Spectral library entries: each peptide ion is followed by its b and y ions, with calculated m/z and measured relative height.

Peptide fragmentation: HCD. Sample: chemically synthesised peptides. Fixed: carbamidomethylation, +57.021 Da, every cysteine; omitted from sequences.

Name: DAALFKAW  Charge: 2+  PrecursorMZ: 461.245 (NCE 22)
* 187.071 -> 75 = b2
* 205.097 -> 7 = y1
* 258.108 -> 77 = b3
* 276.134 -> 4 = y2
* 332.694 -> 6 = y5++
* 368.213 -> 14 = y6++
* 371.193 -> 17 = b4
* 403.732 -> 1 = y7++
* 404.229 -> 15 = y3
* 518.261 -> 3 = b5
* 551.298 -> 100 = y4
* 664.382 -> 69 = y5
* 717.393 -> 9 = b7
* 735.419 -> 70 = y6

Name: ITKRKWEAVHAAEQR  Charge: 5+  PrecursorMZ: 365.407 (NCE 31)
* 175.119 -> 59 = y1
* 215.139 -> 4 = b2
* 252.132 -> 3 = y4++
* 287.651 -> 3 = y5++
* 303.178 -> 75 = y2
* 356.180 -> 32 = y6++
* 405.714 -> 5 = y7++
* 417.244 -> 29 = b10+++
* 432.220 -> 59 = y3
* 440.923 -> 6 = b11+++
* 464.602 -> 3 = b12+++
* 471.780 -> 3 = b7++
* 494.264 -> 8 = y12+++
* 503.257 -> 100 = y4
* 505.754 -> 7 = y9++
* 507.298 -> 9 = b8++
* 536.962 -> 12 = y13+++
* 556.832 -> 40 = b9++
* 574.294 -> 69 = y5
* 598.794 -> 3 = y10++
* 625.362 -> 19 = b10++
* 711.353 -> 12 = y6

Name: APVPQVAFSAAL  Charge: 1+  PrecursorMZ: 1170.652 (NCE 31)
* 169.097 -> 17 = b2
* 268.166 -> 14 = b3
* 365.218 -> 8 = b4
* 493.277 -> 39 = b5
* 508.277 -> 12 = y5
* 592.345 -> 70 = b6
* 663.382 -> 47 = b7
* 810.451 -> 30 = b8
* 897.483 -> 25 = b9
* 903.493 -> 100 = y9
* 968.520 -> 27 = b10
* 1039.557 -> 20 = b11